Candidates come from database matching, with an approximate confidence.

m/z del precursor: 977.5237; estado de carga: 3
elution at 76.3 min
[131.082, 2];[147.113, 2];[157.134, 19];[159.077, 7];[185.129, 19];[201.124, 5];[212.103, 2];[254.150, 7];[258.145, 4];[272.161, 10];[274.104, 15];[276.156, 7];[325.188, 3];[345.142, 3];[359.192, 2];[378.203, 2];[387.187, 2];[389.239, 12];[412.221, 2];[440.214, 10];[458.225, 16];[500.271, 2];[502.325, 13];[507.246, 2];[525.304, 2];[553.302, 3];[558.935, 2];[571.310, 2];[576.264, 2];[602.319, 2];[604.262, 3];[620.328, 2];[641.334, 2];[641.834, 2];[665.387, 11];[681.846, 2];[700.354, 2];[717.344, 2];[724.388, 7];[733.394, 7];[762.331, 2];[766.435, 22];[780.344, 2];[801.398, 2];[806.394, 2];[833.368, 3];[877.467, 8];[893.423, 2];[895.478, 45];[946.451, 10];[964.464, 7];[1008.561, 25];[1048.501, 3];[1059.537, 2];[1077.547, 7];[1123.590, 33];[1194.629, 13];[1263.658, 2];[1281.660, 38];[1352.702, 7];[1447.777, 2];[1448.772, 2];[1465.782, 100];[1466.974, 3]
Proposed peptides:
* EELKAEVVPVTLAAEKLEGASHAKPGEK (20%)
* LFLPDGMEARLRSDVIHAPLPSPVD(cam)K (20%)
* LFLPDGMEARLRSDVIH(cam)APLPSPVDK (10%)
* anything else (50%)
Peak annotations (top candidate):
- 147.113: y1
- 276.156: y2
- 500.271: b4
- 571.310: b5
- 700.354: b6
- 258.145: y2-H2O
- 412.221: y4-H2O
- 553.302: b5-H2O

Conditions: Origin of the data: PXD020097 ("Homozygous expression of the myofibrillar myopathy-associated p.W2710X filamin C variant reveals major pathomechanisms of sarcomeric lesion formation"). The origin of the sample is Mus musculus. Conditions of this sample: material: soleus muscle fiber sarcoplasm, laser-microdissected; extract: tryptic digest. Proteins were proteolysed with trypsin. Spectrometer: Q Exactive.